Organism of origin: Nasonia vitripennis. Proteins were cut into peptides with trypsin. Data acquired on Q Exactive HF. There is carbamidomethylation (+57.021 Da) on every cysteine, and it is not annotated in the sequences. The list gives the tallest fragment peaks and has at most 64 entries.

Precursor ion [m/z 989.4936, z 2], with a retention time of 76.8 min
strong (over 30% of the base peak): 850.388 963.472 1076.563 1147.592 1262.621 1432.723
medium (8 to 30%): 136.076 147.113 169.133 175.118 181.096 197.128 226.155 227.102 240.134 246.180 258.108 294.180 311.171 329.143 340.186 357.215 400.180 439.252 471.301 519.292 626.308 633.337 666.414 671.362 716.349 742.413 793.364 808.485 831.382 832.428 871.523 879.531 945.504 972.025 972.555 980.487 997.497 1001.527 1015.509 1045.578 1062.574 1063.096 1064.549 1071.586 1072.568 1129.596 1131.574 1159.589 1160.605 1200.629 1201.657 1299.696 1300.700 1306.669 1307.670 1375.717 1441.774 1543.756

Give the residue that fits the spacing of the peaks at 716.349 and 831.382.
Spacing 115.033 -> aspartate (D), residue mass 115.027.

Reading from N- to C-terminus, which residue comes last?
The residue is lysine (K).

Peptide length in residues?
The peptide has 19 residues.

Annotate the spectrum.
147.11 is y1, 246.18 is y2, 519.29 is y4, 633.34 is y5, 793.36 is y6, 850.39 is y7, 963.47 is y8, 1076.56 is y9, 1147.59 is y10, 1262.62 is y11, 1375.72 is y12, 1432.72 is y13, 716.35 is b8, 831.38 is b9, 1015.51 is b11, 1543.76 is y14-NH3, 400.18 is b5-H2O, 997.50 is b11-H2O, 980.49 is parent-H2O++

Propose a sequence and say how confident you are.
1) VSGSSQGIDALLGCNCLVK (firm, 99%)

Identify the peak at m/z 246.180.
Peak m/z 246.180 -> y2: the last 2 residues (VK), charge 1+.

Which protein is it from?
Kazal-like domain-containing protein (A0A7M7QMC3), residues 680 to 698; the same sequence is also encoded elsewhere (other genes: 3).

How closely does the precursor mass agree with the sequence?
By calculation the m/z is 989.4903, which means an error of +3.4 ppm.